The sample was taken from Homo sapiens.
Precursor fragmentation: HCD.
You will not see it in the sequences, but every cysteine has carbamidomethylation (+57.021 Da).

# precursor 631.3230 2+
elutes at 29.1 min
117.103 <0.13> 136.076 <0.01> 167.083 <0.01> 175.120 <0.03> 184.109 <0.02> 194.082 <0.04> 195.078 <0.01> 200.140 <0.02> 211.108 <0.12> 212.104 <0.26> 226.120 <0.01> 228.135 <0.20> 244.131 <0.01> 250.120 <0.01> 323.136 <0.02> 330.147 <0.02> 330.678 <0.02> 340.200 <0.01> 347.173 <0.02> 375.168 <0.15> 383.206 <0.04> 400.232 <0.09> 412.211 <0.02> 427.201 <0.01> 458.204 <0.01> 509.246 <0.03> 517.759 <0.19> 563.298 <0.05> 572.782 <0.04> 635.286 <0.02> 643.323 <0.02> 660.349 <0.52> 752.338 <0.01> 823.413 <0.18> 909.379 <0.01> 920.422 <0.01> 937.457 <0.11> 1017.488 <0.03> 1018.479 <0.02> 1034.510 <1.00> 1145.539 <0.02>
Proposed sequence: VQPNYPYPQR (firm)
Mods: none | Formula: C58H84N16O16 | Mass error: +5.0 ppm | Protein: Uncharacterized protein C1orf94 (C1orf94, Q6P1W5) | Protein positions: 536-545 | Protein's organism: Homo sapiens | Measured neutral mass: 1260.631 Da
Ions assigned: 175.120 y1 | 400.232 y3 | 563.298 y4 | 660.349 y5 | 330.678 y5(2+) | 823.413 y6 | 412.211 y6(2+) | 937.457 y7 | 1034.510 y8 | 517.759 y8(2+) | 228.135 b2 | 383.206 y3-17 | 643.323 y5-17 | 920.422 y7-17 | 1017.488 y8-17 | 509.246 y8-17(2+) | 1145.539 y9-17 | 211.108 b2-17 | 200.140 a2 | 184.109 int. PN-28 | 212.104 int. PN | 226.120 int. QP | 375.168 int. PNY | 635.286 int. PNYPY | 136.076 imm(Y)